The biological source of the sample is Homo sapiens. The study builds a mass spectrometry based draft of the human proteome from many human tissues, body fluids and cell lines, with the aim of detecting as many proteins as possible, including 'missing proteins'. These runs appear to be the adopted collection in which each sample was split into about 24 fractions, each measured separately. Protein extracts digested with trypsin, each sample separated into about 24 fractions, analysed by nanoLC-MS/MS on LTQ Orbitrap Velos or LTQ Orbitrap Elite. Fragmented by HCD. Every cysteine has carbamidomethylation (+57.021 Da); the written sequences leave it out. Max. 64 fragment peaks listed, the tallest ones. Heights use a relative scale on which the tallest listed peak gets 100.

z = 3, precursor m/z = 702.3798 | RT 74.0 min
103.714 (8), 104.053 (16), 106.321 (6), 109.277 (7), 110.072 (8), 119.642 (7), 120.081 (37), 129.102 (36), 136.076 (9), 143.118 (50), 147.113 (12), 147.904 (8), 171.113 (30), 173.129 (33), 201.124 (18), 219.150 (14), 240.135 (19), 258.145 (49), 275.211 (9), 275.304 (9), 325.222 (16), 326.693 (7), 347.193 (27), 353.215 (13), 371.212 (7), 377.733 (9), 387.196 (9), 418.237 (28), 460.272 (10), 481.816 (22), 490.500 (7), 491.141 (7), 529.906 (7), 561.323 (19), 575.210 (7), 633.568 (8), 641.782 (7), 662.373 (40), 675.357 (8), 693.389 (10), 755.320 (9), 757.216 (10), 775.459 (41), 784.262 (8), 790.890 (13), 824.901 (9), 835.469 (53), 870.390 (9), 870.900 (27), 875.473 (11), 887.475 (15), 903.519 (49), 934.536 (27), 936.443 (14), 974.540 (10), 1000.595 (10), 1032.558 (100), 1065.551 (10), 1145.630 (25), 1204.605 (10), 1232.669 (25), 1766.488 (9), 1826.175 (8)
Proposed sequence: [+42.0106]-SSTTKRGLSIEQLTTLAEK
Confidence: almost certain
Runners-up: none
Chemical formula: C89H157N25O33
Calculated monoisotopic mass: 2104.1376 Da
Intensity explained: 43%
Source protein: Signal transducer and activator of transcription 3 (STAT3, P40763)
Location: 513-531
Order taken from the database: S1-L8, A17-E18
What each peak is:
  129.102 y1-18
  147.113 y1
  258.145 y2-18
  347.193 y3
  460.272 y4
  561.323 y5
  662.373 y6
  693.389 y13-17^2
  775.459 y7
  835.469 y15-17^2
  903.519 y8
  1032.558 y9
  1145.630 y10
  1232.669 y11